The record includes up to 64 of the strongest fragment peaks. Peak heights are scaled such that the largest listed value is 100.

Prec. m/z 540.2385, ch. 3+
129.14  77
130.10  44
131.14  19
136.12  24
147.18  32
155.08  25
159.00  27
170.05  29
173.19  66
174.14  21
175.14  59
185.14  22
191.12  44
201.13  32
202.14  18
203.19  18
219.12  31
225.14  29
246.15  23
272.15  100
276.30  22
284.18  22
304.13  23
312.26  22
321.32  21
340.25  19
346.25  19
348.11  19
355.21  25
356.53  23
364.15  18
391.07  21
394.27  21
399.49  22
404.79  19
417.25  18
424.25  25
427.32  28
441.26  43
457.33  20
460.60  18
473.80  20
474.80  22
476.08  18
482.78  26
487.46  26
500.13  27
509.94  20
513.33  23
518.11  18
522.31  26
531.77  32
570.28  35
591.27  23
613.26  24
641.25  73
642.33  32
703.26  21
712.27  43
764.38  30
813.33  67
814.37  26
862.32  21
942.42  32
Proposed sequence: M[Oxidation]AEESLETAAEHER
Posterior probability: 99%
Chemical formula: C64H103N19O28S | Precursor mass error: -0.2 ppm | Protein: Exocyst complex component 6B (Exoc6b, A6H5Z3) | Residues: 6-19 | Measured neutral mass: 1617.694 Da
Peaks accounted for:
- 175.14: y1
- 191.12: a2
- 219.12: b2
- 272.15: y7 3+
- 304.13: y2
- 321.32: y5 2+
- 348.11: b3
- 424.25: y3-NH3
- 441.26: y3
- 570.28: y4
- 641.25: y5
- 642.33: y5 M+1
- 712.27: y6
- 813.33: y7
- 814.37: y7 M+1
- 942.42: y8

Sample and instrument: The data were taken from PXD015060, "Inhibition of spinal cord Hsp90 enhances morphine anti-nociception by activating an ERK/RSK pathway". The sample was sourced from Mus musculus. Experimental condition: material: spinal cord lysate; extract: SDS-PAGE gel slice, in-gel trypsin digest. Mass spectrometer: Orbitrap Fusion Lumos. Fragments were measured at unit resolution, so match them within 0.5 m/z.